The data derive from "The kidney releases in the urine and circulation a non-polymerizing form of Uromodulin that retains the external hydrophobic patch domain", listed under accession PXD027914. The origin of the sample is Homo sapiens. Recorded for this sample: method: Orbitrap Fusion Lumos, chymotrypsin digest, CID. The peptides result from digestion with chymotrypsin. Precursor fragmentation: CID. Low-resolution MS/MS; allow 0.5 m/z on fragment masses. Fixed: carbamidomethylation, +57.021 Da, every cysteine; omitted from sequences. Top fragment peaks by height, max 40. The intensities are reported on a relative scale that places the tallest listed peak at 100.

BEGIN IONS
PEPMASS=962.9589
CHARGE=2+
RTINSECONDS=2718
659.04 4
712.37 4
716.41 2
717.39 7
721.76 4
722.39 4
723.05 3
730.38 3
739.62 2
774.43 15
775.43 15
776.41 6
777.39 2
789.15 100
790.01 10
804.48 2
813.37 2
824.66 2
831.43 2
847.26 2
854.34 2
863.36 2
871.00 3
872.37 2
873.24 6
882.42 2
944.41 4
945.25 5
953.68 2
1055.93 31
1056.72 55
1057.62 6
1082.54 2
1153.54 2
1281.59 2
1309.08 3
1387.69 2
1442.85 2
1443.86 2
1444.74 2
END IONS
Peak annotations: y8 882.42, a9 944.41, b13 1387.69, b14 1444.74
Putative peptide: VTTDQVQAEAKESGPTTY
Conf.: 0.90
Could also be: nothing close
Mods: none; Molecular formula: C81H129N21O33; Cleavages seen: 3 of 17; Order taken from the database: V1-A10, K11-S13, P15-Y18